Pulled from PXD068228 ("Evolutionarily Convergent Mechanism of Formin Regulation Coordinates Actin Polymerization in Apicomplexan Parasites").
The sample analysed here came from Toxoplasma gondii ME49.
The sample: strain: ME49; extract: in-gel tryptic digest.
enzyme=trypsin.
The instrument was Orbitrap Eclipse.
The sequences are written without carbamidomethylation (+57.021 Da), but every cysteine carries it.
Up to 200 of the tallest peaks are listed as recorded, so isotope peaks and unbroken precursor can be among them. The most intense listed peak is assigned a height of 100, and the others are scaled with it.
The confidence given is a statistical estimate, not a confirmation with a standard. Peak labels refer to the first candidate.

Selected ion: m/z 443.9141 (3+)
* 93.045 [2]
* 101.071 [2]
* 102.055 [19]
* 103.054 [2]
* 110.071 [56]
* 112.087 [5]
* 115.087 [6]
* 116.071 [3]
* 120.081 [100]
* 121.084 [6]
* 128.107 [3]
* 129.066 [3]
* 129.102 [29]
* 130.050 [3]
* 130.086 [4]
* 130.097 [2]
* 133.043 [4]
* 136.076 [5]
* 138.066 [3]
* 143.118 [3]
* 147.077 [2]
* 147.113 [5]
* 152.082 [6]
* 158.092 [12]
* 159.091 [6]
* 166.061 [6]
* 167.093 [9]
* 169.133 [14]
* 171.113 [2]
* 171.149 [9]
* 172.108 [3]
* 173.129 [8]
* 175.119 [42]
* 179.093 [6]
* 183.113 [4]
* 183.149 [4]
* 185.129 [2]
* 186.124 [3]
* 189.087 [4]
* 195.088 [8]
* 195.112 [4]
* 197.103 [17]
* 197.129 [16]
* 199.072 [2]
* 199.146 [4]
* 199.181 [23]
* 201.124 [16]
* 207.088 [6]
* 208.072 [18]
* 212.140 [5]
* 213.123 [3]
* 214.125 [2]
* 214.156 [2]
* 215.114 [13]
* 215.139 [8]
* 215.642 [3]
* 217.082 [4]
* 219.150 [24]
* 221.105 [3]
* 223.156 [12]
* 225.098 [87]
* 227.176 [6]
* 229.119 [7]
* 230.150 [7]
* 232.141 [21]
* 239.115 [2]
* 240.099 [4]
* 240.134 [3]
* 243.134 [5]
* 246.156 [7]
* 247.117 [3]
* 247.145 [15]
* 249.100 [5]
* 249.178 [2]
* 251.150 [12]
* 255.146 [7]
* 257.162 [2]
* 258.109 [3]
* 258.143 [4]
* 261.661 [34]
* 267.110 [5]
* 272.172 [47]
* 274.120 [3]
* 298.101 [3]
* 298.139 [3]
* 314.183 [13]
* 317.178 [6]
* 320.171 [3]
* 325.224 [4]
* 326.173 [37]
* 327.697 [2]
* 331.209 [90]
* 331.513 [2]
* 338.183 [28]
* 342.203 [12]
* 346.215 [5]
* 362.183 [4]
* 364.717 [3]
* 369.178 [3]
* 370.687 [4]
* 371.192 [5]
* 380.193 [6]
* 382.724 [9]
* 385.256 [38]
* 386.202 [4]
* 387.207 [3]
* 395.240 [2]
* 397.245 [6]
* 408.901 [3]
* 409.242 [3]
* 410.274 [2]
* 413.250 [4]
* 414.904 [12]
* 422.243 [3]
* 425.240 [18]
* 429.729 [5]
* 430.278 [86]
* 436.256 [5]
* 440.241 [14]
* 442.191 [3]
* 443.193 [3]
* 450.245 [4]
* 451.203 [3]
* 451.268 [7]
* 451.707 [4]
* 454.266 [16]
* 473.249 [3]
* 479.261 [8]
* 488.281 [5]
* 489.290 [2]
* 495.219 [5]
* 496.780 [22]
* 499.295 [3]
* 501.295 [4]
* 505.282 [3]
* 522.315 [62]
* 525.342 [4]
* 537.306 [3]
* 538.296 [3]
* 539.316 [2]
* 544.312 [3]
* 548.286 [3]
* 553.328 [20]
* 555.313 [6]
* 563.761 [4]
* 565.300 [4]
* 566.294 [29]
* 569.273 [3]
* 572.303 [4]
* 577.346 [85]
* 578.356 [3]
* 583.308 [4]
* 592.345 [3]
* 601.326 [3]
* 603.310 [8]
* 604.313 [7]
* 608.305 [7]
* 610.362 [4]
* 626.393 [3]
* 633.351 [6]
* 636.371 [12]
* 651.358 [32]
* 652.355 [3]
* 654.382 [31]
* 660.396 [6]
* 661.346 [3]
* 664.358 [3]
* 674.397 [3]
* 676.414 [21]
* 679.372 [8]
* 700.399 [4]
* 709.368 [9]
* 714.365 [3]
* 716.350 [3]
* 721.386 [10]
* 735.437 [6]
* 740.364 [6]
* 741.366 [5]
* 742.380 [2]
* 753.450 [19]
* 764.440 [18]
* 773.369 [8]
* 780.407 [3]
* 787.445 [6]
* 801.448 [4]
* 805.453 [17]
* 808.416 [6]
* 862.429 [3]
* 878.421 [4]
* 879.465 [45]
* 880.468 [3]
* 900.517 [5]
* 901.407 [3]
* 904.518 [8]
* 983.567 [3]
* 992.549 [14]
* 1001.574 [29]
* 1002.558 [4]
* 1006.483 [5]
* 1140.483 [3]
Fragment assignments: 102.055 E immonium, 110.071 H immonium, 112.087 R-NH3 immonium, 158.092 y1-NH3, 175.119 y1, 197.103 a2, 207.088 b2-H2O, 225.098 b2, 255.146 y2-NH3, 261.661 y4^2, 272.172 y2, 317.178 y5-H2O^2, 320.171 b3-H2O, 338.183 b3, 342.203 int ILD, 362.183 int IEH-H2O, 380.193 int IEH, 382.724 y6^2, 385.256 y3, 414.904 y10^3, 440.241 y7^2, 451.268 b4, 479.261 int HILD, 495.219 int DIEH, 496.780 y8^2, 522.315 y4, 538.296 a5, 544.312 y9-H2O^2, 548.286 b5-H2O, 553.328 y9^2, 566.294 b5, 633.351 y5-H2O, 651.358 y5, 652.355 y5 13C, 679.372 b6, 764.440 y6, 808.416 b7, 879.465 y7, 880.468 y7 13C, 992.549 y8
Peptide: SHILDIEHLPR (0.99)
Calculated monoisotopic mass: 1328.7201 Da
From protein: Phospholipase (TGME49_306330, S8EYN1)
Residues: 129-139
Stretches of unproven order: none
Probably mixed in: VTEPVEVFVVGR/3 at m/z 444.25, with 201.124 b2, 232.141 y2, 331.209 y3, 430.278 y4, 577.346 y5, 676.414 y6, 805.453 y7, 1001.574 y9